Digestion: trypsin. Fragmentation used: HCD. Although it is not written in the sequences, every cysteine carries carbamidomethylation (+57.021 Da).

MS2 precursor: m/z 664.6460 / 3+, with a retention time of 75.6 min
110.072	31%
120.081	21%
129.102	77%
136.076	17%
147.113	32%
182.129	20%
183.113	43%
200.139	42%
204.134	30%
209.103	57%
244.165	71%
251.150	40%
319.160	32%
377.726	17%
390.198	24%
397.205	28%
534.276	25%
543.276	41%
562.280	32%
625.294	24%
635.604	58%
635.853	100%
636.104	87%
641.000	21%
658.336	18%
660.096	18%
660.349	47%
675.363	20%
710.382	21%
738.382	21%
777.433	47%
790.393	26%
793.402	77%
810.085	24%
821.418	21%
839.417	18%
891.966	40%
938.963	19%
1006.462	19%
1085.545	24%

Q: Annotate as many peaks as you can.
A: y1 at 147.113; y2 at 204.134; y3 at 319.160; y4 at 390.198; y6 at 562.280; y7 at 675.363; y8 at 790.393; y10 at 1006.462; b2 at 251.150; b6 at 625.294; b7 at 738.382; b8 at 839.417; y1-H2O at 129.102; y7-NH3 at 658.336; b8-H2O at 821.418; a7 at 710.382; H immonium at 110.072

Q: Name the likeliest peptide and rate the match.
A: LHTTGDLTM[Oxidation]DTDLTAAN[Deamidated]GK (very high, 99%)